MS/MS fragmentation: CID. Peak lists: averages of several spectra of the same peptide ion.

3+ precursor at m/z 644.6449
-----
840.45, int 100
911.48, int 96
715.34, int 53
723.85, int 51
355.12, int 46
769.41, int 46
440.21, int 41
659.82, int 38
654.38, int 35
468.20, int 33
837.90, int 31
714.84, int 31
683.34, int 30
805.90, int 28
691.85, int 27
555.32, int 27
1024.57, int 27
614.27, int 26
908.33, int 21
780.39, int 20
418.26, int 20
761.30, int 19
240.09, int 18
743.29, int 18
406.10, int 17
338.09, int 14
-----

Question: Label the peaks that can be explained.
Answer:
- y4, 418.26
- y5 +H, 555.32
- y6 +V, 654.38
- y7 +D, 769.41
- y8 +A, 840.45
- y9 +A, 911.48
- y10 +L, 1024.57
- y12²⁺ +M(ox)M(ox), 659.82
- y13²⁺ +Q, 723.85
- y14²⁺ +I, 780.39
- y15²⁺ +D, 837.90
- b5, 614.27
- b6 +M(ox), 761.30
- b7 +M(ox), 908.33
- y13-CH4SO²⁺, 691.85
- y13-H2O²⁺, 714.84
- y13-NH3²⁺, 715.34
- y15-CH4SO²⁺, 805.90
- b2-H2O, 240.09
- b3-H2O, 355.12
- b4-H2O, 468.20
- b6-H2O, 743.29

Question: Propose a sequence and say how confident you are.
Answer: {"EQDIQM(ox)M(ox)LAADVHLGTK": "99%"}

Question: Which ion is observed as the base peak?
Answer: At m/z 840.45 the ion is y8, which denotes the last 8 residues (ADVHLGTK), charge 1+.

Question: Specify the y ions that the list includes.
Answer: y4, y5, y6, y7, y8, y9, y10, y12, y13, y14 and y15.

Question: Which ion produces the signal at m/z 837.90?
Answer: What appears at m/z 837.90 is y15²⁺, namely the last 15 residues (DIQMMLAADVHLGTK), charge 2+.

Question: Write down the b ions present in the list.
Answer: b5, b6 and b7.